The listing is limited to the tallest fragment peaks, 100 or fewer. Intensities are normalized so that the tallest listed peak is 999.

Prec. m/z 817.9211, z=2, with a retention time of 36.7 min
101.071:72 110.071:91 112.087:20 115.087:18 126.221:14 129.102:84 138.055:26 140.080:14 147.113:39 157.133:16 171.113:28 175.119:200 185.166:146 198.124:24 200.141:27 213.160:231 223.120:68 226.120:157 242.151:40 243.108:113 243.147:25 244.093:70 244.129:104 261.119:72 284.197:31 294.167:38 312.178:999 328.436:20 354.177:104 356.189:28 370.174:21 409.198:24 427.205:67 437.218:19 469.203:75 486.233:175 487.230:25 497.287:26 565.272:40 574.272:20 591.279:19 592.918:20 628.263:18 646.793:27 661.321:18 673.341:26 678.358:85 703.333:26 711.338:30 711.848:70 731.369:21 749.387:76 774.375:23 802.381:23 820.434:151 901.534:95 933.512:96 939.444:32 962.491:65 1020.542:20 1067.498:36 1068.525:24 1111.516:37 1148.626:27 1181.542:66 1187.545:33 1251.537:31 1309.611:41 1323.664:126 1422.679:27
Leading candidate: IVLQNGAHEVFN(deam)HR
Confidence: secure
PTMs: deamidation on N12
Chemical formula: C72H111N23O21
Calculated monoisotopic mass: 1633.8325 Da
Precursor error: -3.0 ppm
Share of listed intensity explained: 55%
Cleavages seen: 11 of 13
Protein match: Quinone oxidoreductase (CRYZ, Q08257)
Location: 188-201
Order taken from the database: I1-V2, G6-A7
Interpreted peaks: imm(Q) at 101.071 | imm(H) at 110.071 | imm(R-NH3) at 112.087 | y1+ at 175.119 | a2+ at 185.166 | b2+ at 213.160 | internal LQ at 242.151 | internal QN at 243.108 | y2-H2O+ at 294.167 | y2+ at 312.178 | y3+ at 427.205 | y4+ at 574.272 | y10++ at 591.279 | y11-NH3++ at 646.793 | y5+ at 673.341 | y12-NH3++ at 703.333 | y12++ at 711.848 | y6+ at 802.381 | y7+ at 939.444 | b9+ at 962.491 | y9+ at 1067.498 | y10+ at 1181.542 | y11+ at 1309.611 | b12+ at 1323.664 | y12+ at 1422.679

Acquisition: In terms of species, the sample is from Homo sapiens. For digestion, trypsin was used. The fragments were produced by HCD.